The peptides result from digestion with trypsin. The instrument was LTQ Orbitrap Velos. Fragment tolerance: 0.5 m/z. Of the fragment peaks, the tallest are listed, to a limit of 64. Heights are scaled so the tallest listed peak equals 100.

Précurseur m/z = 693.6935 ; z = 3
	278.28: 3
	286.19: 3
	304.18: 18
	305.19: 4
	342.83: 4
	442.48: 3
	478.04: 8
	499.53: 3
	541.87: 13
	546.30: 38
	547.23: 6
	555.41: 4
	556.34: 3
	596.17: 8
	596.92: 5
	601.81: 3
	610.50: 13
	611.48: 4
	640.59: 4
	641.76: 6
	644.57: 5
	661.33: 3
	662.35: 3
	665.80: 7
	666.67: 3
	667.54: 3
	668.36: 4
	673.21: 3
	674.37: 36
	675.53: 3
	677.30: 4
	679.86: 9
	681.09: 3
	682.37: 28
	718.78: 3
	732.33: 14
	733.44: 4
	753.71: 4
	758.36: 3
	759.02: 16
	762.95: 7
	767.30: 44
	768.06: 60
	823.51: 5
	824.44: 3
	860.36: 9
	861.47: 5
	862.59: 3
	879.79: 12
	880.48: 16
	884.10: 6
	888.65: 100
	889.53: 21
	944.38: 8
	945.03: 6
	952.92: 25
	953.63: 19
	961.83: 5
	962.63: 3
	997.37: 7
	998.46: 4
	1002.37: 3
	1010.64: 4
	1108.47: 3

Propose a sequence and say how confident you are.
#1 RRLEEQAAQHKADIEER, probability 99%

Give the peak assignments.
286.19 is y2-H2O, 304.18 is y2, 541.87 is b9^2+, 546.30 is y4, 547.23 is y4 isotope, 555.41 is b4, 610.50 is b10^2+, 661.33 is y5, 674.37 is b11^2+, 732.33 is y6, 733.44 is y6 isotope, 762.95 is y13^2+, 767.30 is b13^2+, 860.36 is y7, 861.47 is y7 isotope, 879.79 is b15-H2O^2+ or b15-NH3^2+, 884.10 is y15^2+, 888.65 is b15^2+, 952.92 is b16^2+ or y16-H2O^2+